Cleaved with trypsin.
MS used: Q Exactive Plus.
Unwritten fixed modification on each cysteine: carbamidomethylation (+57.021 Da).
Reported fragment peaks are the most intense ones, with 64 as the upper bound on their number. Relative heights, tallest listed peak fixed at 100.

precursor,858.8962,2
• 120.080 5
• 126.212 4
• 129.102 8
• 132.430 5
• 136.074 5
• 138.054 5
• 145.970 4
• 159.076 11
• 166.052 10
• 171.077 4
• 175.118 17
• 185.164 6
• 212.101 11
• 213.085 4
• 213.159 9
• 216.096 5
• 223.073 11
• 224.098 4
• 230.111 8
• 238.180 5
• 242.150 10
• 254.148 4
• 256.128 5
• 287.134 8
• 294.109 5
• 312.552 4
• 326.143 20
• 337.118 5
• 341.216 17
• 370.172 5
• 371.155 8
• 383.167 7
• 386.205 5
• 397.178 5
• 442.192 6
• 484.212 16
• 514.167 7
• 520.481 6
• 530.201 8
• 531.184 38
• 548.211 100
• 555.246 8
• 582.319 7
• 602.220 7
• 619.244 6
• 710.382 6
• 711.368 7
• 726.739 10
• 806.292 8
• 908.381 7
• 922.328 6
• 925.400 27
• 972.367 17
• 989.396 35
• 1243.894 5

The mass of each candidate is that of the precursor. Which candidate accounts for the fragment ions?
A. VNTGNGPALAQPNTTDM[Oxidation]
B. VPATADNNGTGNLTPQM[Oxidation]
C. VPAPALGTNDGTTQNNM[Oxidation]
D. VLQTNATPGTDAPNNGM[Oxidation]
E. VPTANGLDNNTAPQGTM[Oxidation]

Which one? D, VLQTNATPGTDAPNNGM[Oxidation]. Matching the b and y ions to the spectrum gives 1 for A, 2 for B, 1 for C, 8 for D and 1 for E.

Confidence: almost certain
Assignments: 159.076 is y2-CH4SO | 166.052 is y1 | 185.164 is a2 | 212.101 is internal-PN | 213.159 is b2 | 216.096 is internal-TN | 223.073 is y2 | 230.111 is internal-QT | 242.150 is internal-LQ | 256.128 is internal-TPG | 287.134 is internal-TNA | 326.143 is internal-PNN | 337.118 is y3 | 341.216 is b3 | 371.155 is internal-PGTD | 383.167 is internal-PNNG | 397.178 is internal-APNN | 442.192 is internal-PGTDA | 484.212 is y5-CH4SO | 531.184 is y5-NH3 | 548.211 is y5 | 555.246 is y6-CH4SO | 602.220 is y6-NH3 | 619.244 is y6 | 710.382 is b7-H2O | 711.368 is b7-NH3 | 925.400 is y10-CH4SO | 972.367 is y10-NH3 | 989.396 is y10